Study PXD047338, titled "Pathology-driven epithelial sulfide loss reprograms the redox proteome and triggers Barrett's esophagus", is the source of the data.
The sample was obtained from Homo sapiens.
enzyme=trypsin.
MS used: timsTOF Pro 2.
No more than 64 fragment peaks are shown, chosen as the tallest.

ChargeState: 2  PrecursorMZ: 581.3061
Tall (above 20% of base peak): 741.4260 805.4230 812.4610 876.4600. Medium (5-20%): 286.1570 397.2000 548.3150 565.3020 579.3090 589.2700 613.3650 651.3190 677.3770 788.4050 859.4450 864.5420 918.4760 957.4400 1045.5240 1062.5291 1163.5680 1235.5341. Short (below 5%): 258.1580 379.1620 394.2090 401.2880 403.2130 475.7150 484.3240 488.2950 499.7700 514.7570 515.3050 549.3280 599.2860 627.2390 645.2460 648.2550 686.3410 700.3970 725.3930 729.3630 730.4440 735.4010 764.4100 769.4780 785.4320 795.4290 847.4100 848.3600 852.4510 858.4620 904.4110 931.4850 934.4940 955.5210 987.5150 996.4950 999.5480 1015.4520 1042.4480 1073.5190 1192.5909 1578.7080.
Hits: {"VWAQEM(ox)LLR": "secure"}
Mods: oxidation on M6; Precursor error: -3.1 ppm; Intensity explained: 63%; Bond coverage: 7 of 8; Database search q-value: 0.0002; Protein: Epidermal growth factor receptor kinase substrate 8-like protein 1 (EPS8L1, Q8TE68); Protein's organism: Homo sapiens; Neutral mass: 1160.598 Da; Order not fixed by the main ion series: none
Ions assigned: 258.1580 a2, 286.1570 b2, 394.2090 y6-H2O(2+), 401.2880 y3, 403.2130 y6(2+), 484.3240 y4-CH4SO, 548.3150 y4, 613.3650 y5-CH4SO, 677.3770 y5, 741.4260 y6-CH4SO, 788.4050 y6-NH3, 805.4230 y6, 812.4610 y7-CH4SO, 858.4620 y7-H2O, 859.4450 y7-NH3, 876.4600 y7, 987.5150 b8, 1045.5240 y8-NH3, 1062.5291 y8